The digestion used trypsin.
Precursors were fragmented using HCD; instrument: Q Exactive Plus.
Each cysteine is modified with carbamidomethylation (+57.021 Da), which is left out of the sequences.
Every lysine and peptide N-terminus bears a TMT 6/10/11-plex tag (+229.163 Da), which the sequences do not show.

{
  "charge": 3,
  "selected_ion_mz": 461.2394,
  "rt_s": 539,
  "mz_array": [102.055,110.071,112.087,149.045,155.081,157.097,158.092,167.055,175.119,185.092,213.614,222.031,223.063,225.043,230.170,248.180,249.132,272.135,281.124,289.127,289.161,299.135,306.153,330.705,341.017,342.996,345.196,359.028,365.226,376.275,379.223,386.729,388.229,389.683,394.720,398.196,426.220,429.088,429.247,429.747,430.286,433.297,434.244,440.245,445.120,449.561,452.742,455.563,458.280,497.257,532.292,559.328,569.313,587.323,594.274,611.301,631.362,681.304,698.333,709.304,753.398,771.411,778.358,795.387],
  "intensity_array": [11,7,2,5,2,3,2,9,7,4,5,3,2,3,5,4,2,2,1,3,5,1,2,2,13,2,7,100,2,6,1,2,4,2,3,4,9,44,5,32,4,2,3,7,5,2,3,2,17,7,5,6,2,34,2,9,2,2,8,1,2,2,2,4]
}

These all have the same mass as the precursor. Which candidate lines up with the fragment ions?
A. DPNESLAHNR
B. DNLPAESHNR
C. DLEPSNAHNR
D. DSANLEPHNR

Result: C, DLEPSNAHNR.

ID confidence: 99%
Peak annotations: b(3) (587.323), b(2) (458.280), E immonium (102.055), y(3) (426.220), y(5) (611.301), y(6) (698.333), y(1) (175.119), H immonium (110.071), b(1) (345.196), y(4) (497.257), a(3) (559.328), y(3)^2+ (213.614), tag ion (230.170), y(2) (289.161), y(7) (795.387), y(7)^2+ (398.196), a(2) (430.286), y(4)^2+ (249.132), y(7)-NH3^2+ (389.683), y(5)-NH3 (594.274), y(7)-NH3 (778.358), y(6)-NH3 (681.304), prec-NH3^3+ (455.563), y(2)-NH3 (272.135), b(5) (771.411), b(5)-H2O (753.398), y(5)^2+ (306.153), b(3)-H2O (569.313), y(1)-NH3 (158.092), R-NH3 immonium (112.087), PSN-H2O internal (281.124), PSN internal (299.135)